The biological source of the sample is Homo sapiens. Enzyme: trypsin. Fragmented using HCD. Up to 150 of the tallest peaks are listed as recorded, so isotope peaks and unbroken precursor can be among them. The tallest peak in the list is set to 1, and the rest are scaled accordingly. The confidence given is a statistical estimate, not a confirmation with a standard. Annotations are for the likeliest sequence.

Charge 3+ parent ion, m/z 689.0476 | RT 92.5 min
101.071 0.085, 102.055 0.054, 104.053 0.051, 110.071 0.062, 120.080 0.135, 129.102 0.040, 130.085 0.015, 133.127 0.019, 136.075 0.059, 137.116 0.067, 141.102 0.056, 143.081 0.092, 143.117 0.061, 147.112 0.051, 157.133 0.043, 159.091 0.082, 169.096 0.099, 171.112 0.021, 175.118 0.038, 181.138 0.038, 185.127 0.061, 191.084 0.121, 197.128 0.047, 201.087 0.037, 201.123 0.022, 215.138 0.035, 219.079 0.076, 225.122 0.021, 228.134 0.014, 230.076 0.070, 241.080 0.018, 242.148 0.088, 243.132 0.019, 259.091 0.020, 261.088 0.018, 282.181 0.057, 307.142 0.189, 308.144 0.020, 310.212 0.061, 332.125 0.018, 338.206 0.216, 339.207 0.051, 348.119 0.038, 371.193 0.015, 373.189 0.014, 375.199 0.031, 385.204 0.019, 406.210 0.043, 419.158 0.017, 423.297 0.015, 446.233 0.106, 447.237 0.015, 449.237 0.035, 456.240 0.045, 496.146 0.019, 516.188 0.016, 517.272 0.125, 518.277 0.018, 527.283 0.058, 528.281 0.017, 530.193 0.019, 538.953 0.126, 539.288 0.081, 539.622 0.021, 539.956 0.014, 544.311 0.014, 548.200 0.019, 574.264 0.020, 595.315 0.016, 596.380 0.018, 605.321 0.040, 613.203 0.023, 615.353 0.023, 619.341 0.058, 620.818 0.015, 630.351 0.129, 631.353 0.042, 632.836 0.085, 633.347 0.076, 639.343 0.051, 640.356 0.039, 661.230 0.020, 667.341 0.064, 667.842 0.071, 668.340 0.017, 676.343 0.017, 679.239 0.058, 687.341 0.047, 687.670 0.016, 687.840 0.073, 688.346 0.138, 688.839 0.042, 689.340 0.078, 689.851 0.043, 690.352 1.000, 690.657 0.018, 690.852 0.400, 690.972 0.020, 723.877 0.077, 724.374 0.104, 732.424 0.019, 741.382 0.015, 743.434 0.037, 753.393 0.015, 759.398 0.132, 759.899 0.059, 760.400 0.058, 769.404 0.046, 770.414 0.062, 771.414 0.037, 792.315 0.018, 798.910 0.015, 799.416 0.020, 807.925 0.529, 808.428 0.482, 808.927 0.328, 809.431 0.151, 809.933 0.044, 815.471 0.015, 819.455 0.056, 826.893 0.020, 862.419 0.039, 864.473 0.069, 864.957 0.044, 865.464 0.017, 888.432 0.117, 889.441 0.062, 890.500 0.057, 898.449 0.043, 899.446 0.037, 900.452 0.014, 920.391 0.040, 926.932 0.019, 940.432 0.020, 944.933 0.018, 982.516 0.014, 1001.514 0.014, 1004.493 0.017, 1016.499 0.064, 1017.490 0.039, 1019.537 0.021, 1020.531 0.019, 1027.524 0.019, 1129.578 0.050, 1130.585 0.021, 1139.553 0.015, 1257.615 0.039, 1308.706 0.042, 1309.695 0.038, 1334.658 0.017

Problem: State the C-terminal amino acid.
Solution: K, that is, lysine.

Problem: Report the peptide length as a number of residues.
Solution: Residues: 19.

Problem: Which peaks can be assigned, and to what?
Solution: 147.112 y1 +K, 307.142 y2 +C[Carbamidomethyl], 406.210 y3 +V, 1004.493 y8, 595.315 y10²⁺ +GK, 667.341 y12²⁺ +GS, 723.877 y13²⁺ +L, 759.398 y14²⁺ +A, 807.925 y15²⁺ +P, 864.473 y16²⁺ +L, 225.122 b2 +[Gln->pyro-Glu]-QL, 338.206 b3 +I, 129.102 y1-H2O, 130.085 y1-NH3, 798.910 y15-H2O²⁺, 799.416 y15-NH3²⁺, 197.128 a2, 310.212 a3, 242.148 internal ALG, 282.181 internal LPA, 373.189 internal LVC[Carbamidomethyl], 101.071 immonium Q, 102.055 immonium E, 308.144 y2 iso1, 339.207 b3 iso1, 667.842 y12²⁺ iso1, 668.340 y12²⁺ iso2, 724.374 y13²⁺ iso1, 759.899 y14²⁺ iso1, 760.400 y14²⁺ iso2, 808.428 y15²⁺ iso1, 808.927 y15²⁺ iso2, 809.431 y15²⁺ iso3

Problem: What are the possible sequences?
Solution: [Gln->pyro-Glu]-QLILPALGSGKEELNLVC[Carbamidomethyl]K
Confidence: 99%

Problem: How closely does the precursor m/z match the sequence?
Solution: Calculation gives m/z 689.0502, hence an error of -3.8 ppm.

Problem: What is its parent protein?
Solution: Pseudouridylate synthase RPUSD4, mitochondrial (RPUSD4, Q96CM3), residues 326 to 344.

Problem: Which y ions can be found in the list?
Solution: y1, y2, y3, y8, y10, y12, y13, y14, y15 and y16.

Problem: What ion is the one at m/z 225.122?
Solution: The ion b2 accounts for m/z 225.122: the first 2 residues (QL), charge 1+.